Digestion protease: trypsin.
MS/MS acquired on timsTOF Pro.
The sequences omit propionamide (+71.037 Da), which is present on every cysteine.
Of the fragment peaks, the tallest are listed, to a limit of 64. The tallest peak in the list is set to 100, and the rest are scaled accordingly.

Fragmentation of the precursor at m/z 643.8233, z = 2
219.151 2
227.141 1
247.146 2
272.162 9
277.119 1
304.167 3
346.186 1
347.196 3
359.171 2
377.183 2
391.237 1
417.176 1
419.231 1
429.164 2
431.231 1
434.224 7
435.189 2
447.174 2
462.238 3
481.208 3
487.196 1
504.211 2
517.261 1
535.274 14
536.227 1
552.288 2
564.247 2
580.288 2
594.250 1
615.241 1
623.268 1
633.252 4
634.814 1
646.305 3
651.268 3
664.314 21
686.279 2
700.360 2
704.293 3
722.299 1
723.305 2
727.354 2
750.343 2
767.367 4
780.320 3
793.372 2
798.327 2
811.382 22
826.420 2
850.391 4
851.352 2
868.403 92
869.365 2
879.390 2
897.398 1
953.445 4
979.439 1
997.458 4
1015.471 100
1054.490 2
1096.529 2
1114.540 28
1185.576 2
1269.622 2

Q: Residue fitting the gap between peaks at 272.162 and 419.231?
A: Between the peaks lies a gap of 147.069, matching phenylalanine (F), for which the residue mass is 147.068.

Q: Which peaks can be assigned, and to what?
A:
y3 347.196
y4 434.224
y5 535.274
y6 664.314
y7 811.382
y8 868.403
y9 1015.471
y10 1114.540
y11 1185.576
b3 272.162
b4 419.231
y5-H2O 517.261
y6-H2O 646.305
y7-H2O 793.372
y8-H2O 850.391
y9-H2O 997.458
y10-H2O 1096.529
a4 391.237
parent-H2O²⁺ 634.814
internal VF 247.146
internal FE 277.119
internal VFG 304.167
internal GFET 435.189
internal ETSE 447.174
internal FGFE 481.208

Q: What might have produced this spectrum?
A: TAVFGFETSEAK
Certainty: firm

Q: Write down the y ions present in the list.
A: y3, y4, y5, y6, y7, y8, y9, y10 and y11.